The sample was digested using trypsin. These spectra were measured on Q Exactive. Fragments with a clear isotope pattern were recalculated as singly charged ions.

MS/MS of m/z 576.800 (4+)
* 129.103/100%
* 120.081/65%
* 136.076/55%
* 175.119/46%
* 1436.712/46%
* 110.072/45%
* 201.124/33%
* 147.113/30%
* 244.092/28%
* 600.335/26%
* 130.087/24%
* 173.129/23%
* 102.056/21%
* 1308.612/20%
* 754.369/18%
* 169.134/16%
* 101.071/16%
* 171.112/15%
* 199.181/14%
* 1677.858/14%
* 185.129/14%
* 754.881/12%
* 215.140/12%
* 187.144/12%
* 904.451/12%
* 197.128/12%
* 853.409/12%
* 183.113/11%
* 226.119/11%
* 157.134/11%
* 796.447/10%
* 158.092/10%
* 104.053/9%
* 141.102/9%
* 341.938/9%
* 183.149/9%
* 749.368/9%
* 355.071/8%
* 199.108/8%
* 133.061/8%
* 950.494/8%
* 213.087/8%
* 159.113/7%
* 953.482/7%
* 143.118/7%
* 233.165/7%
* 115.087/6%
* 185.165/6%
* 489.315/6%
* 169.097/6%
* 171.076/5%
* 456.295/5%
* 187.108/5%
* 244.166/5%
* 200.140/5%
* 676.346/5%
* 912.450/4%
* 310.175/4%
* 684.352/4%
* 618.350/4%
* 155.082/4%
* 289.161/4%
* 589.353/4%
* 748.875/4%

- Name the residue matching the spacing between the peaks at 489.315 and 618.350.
  The match is glutamate (E): gap 129.035, residue mass 129.043.

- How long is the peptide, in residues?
  It has 21 residues.

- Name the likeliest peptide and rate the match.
  TPVTVEGIAPDRDFSTEVSRK, probability 99%

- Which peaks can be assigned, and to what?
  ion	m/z
y1-H2O	129.10
imm F	120.08
y12	1436.71
y1	147.11
y1-NH3	130.09
imm E	102.06
a2	171.11
y15	1677.86
b2	199.11
y17++	953.48
y4	489.32
b13++	676.35
b7	684.35
y5	618.35

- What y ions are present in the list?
  y1, y4, y5, y12, y15 and y17.

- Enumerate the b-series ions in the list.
  b2, b7 and b13.